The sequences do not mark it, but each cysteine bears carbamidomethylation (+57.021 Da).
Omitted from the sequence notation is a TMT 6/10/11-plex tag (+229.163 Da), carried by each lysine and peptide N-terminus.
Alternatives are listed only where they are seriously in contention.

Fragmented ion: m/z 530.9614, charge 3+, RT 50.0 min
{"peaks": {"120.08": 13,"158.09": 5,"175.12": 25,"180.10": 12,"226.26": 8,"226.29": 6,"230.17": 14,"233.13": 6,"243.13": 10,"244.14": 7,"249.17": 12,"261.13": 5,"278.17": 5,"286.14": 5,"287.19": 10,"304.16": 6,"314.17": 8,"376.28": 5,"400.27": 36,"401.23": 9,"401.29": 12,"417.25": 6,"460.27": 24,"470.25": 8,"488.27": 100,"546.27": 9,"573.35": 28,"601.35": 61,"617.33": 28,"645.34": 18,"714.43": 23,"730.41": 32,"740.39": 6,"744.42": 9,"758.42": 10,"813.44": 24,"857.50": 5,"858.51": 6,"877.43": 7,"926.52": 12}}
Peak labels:
488.27 → b3
601.35 → b4
730.41 → y6
617.33 → y5
573.35 → a4
175.12 → y1
813.44 → y7-CH4SO
460.27 → a3
714.43 → b5
230.17 → tag ion
926.52 → y8-CH4SO
243.13 → LE internal
287.19 → b1
401.23 → b2
314.17 → LEA internal
470.25 → b3-H2O
877.43 → y7
304.16 → y2
233.13 → IM[Oxidation]-CO internal
417.25 → y3
261.13 → IM[Oxidation] internal
158.09 → y1-NH3
Top candidate: GNSIIM[Oxidation]LEALER
Match probability: 99%
Modifications: oxidation on M6 | Monoisotopic mass: 1589.8650 Da | Precursor error: -1.6 ppm | Intensity explained: 71% | Residues whose order the peaks leave open: E8-A9

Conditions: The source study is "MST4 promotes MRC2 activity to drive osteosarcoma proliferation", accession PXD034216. Derived from Homo sapiens. Experimental condition: strain: SaOS-2; material: osteosarcoma cells; tmt mix: MST4 overexpression and empty vector control, three replicates each. Digestion of the proteins employed trypsin. Instrument: Orbitrap Fusion; fragmentation: HCD.